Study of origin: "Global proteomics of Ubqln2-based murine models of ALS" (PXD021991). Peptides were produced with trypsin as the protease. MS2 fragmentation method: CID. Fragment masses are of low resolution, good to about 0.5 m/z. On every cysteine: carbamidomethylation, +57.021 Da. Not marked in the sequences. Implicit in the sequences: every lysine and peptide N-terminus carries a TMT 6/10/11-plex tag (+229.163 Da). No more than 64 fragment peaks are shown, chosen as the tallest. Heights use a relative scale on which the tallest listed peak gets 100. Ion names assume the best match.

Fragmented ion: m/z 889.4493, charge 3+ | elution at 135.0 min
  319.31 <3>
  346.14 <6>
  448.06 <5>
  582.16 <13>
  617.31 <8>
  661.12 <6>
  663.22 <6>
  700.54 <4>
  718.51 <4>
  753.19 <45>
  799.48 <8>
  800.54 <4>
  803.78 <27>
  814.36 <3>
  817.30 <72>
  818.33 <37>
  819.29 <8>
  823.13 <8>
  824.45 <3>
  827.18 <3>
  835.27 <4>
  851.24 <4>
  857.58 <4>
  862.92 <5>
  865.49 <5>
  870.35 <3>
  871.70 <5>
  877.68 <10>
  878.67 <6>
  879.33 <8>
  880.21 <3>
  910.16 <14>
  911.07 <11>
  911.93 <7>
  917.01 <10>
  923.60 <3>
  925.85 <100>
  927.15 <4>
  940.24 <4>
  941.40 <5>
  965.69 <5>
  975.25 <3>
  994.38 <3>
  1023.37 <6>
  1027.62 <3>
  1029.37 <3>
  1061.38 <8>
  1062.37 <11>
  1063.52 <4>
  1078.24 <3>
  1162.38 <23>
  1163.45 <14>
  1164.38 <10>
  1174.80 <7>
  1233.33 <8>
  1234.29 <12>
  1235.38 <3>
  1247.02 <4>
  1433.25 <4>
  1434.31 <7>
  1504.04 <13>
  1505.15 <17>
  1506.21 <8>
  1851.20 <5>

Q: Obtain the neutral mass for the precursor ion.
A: 2665.326 Da, from (m/z − 1.00728) × 3.

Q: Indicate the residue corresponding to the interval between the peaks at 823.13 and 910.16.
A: Gap 87.03: serine (S), residue mass 87.03.

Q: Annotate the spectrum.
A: 448.06 (y4), 582.16 (b10^2), 617.31 (y11^2), 661.12 (y12^2), 663.22 (y6), 753.19 (y14^2), 803.78 (y15^2), 817.30 (b7), 818.33 (b7+i), 823.13 (y7), 910.16 (y8), 911.07 (y8+i), 917.01 (y17-17^2), 925.85 (y17^2), 975.25 (y18^2), 1023.37 (y9), 1061.38 (b9), 1062.37 (y20^2), 1162.38 (b10), 1163.45 (b10+i), 1233.33 (y11)

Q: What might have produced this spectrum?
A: GVSASSVPFTPSSPLLSCSQEGSR (confidence 99%)